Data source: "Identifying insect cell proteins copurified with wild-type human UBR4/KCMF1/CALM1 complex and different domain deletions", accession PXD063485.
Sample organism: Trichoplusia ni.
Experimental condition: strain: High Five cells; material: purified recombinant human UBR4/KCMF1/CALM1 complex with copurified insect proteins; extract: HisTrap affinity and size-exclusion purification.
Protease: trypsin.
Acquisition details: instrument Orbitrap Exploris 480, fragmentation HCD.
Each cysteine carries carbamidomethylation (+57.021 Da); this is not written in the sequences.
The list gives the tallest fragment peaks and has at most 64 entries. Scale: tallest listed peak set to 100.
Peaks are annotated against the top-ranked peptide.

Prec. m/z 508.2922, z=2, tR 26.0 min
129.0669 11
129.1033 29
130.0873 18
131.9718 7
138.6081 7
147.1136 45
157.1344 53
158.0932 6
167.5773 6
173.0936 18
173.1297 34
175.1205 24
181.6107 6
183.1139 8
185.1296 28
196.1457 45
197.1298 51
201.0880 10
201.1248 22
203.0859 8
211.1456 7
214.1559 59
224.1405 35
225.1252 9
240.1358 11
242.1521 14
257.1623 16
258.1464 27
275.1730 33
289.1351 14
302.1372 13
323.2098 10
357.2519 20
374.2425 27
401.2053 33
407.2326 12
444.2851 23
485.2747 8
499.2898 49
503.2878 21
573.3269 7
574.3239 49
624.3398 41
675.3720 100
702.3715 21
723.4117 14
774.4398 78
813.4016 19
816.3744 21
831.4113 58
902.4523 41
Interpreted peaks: y6 675.3720, y7 774.4398, a2 214.1559, precursor-H2O^2 499.2898, y5 574.3239, y1 147.1136, b6-H2O 624.3398, b2-H2O 224.1405, internal-VT-CO 173.1297, internal-VTAE 401.2053, y2 275.1730, y1-H2O 129.1033, y2-NH3 258.1464, y3 374.2425, internal-VT 201.1248, y4 503.2878, internal-TA 173.0936, y1-NH3 130.0873, y2-H2O 257.1623, b2 242.1521, b7-H2O 723.4117, internal-TAE 302.1372, internal-AE 201.0880, b3-H2O 323.2098, b2-NH3 225.1252, internal-VT-H2O 183.1139, y4-H2O 485.2747
Leading candidate: QLVTAEVQK
ID confidence: confident
Mods: none
Molecular formula: C44H78N12O15
Share of listed intensity explained: 62%
Cleavages seen: 7 of 8
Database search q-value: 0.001
From protein: Nuclear pore complex protein Nup98-Nup96 (LOC113508908, A0A7E5X573)
Location: 988-996
Observed mass: 1014.570 Da